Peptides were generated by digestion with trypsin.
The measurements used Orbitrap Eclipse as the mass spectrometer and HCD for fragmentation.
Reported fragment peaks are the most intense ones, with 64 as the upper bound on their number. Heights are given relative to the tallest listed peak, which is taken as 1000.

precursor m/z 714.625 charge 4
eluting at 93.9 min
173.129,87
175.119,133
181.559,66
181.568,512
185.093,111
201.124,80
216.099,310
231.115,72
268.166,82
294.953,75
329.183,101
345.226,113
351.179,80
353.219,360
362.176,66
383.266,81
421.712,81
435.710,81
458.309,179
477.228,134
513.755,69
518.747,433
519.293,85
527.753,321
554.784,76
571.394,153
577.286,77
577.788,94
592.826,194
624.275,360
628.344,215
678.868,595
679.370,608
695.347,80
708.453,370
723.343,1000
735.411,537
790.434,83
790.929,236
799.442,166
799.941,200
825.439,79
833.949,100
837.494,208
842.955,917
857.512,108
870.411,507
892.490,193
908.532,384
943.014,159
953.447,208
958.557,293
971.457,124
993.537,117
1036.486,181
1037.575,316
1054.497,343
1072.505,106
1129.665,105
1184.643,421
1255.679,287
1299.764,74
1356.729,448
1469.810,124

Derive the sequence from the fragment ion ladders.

With m/z 714.625 and charge 4+, the precursor has a neutral mass of 2854.471 Da.

y ions in order from the C-terminus, measured from water plus a proton (19.018):
y1 175.119: +156.101 = R
y(n) 345.226: +170.107 = a mass that would fit A + V, or G + L/I
y(n) 458.309: +113.083 = L/I
y(n) 571.394: +113.085 = L/I
y(n) 708.453: +137.059 = H
y(n) 837.494: +129.041 = E
y(n) 908.532: +71.038 = A
y(n) 1037.575: +129.043 = E
y(n) 1184.643: +147.068 = F
y(n) 1255.679: +71.036 = A
y(n) 1356.729: +101.050 = T
y(n) 1469.810: +113.081 = L/I
Last y ion to whole peptide (MH+): 1385.67 = an unread stretch

From the N-terminus, the b series, with one proton (1.007) as its origin:
b(n) 351.179: +350.172 = an unread stretch
b(n) 624.275: +273.096 = a mass that would fit C(+57.02) + L/I, or S + W
b(n) 723.343: +99.068 = V
b(n) 870.411: +147.068 = F
b(n) 971.457: +101.046 = T
b(n) 1072.505: +101.048 = T

Joining the ladders at b 1072.505 and y 1469.810: 314.17 = a mass that would fit K + W

Together the steps give [gap 350.172][gap 273.096]VFTT[gap 314.17]LTAFEAEHLL[gap 170.107]R, with each open stretch written as its mass. L = Leu or Ile.

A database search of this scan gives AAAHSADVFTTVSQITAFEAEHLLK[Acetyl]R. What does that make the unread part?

AAAH weighs 350.170, for the gap of 350.172.
SAD weighs 273.096, for the gap of 273.096.
VSQ weighs 314.159, for the gap of 314.17.
K[Acetyl] weighs 170.106, for the gap of 170.107.
Its calculated mass is 2854.461 Da, and the precursor gives 2854.471.

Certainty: very strong, 99%
Annotated peaks:
| m/z | ion |
|---|---|
| 173.129 | internal TV-CO |
| 175.119 | y1 |
| 201.124 | internal TV |
| 216.099 | internal SQ |
| 329.183 | internal SQI |
| 345.226 | y2 |
| 351.179 | b4 |
| 362.176 | b8^2+ |
| 435.710 | b9^2+ |
| 458.309 | y3 |
| 477.228 | b10-H2O^2+ |
| 519.293 | y8^2+ |
| 527.753 | b11-H2O^2+ |
| 571.394 | y4 |
| 577.286 | b12-H2O^2+ |
| 577.788 | b12-H2O^2+ isotope |
| 592.826 | y9^2+ |
| 624.275 | b7 |
| 628.344 | y10^2+ |
| 678.868 | y11^2+ |
| 679.370 | y11^2+ isotope |
| 695.347 | a8 |
| 708.453 | y5 |
| 723.343 | b8 |
| 735.411 | y12^2+ |
| 790.434 | y13-H2O^2+ |
| 790.929 | y13-NH3^2+ |
| 799.442 | y13^2+ |
| 799.941 | y13^2+ isotope |
| 833.949 | y14-H2O^2+ |
| 837.494 | y6 |
| 842.955 | y14^2+ |
| 870.411 | b9 |
| 892.490 | y15^2+ |
| 908.532 | y7 |
| 943.014 | y16^2+ |
| 953.447 | b10-H2O |
| 971.457 | b10 |
| 993.537 | y17^2+ |
| 1037.575 | y8 |
| 1054.497 | b11-H2O |
| 1072.505 | b11 |
| 1184.643 | y9 |
| 1255.679 | y10 |
| 1356.729 | y11 |
| 1469.810 | y12 |